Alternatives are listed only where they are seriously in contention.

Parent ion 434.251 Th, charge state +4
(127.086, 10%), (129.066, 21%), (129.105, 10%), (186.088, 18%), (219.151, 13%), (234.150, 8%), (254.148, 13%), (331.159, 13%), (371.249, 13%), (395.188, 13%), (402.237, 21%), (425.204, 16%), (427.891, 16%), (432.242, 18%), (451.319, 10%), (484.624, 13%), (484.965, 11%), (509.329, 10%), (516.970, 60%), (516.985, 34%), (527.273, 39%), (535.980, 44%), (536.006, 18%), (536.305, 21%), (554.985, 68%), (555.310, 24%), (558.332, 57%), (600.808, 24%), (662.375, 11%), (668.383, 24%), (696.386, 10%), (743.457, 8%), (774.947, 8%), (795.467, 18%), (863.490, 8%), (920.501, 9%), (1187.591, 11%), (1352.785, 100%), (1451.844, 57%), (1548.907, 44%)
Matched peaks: 129.066 [b2], 186.088 [b3], 234.150 [y2], 331.159 [y3-NH3], 402.237 [y15++++], 484.624 [y13+++], 516.970 [y14+++], 535.980 [y15+++], 554.985 [y16+++], 558.332 [y5], 668.383 [y12-NH3++], 743.457 [y7], 774.947 [y14++], 1352.785 [y12], 1451.844 [y13], 1548.907 [y14]
Assignment: AGGPVVRPQEGKPINSK
Assignment confidence: 90%
Formula: C75H128N24O23
Calculated mass: 1732.9584 Da
Share of listed intensity explained: 60%
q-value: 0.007
Neutral mass: 1732.975 Da
Stretches of unproven order: V6-E10, G11-K12, P13-N15, S16-K17

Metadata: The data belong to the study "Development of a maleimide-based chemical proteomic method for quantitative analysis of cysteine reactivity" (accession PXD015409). The sample material stems from Chlamydomonas reinhardtii. Sample conditions: strain: CC-2895 6145c mt-; genotype: wild type; material: cells; medium: Tris-acetate-phosphate (TAP); time: mid-log phase; treatment: N-propargylmaleimide labelling. Enzyme: trypsin. Mass spectrometer: TripleTOF 5600.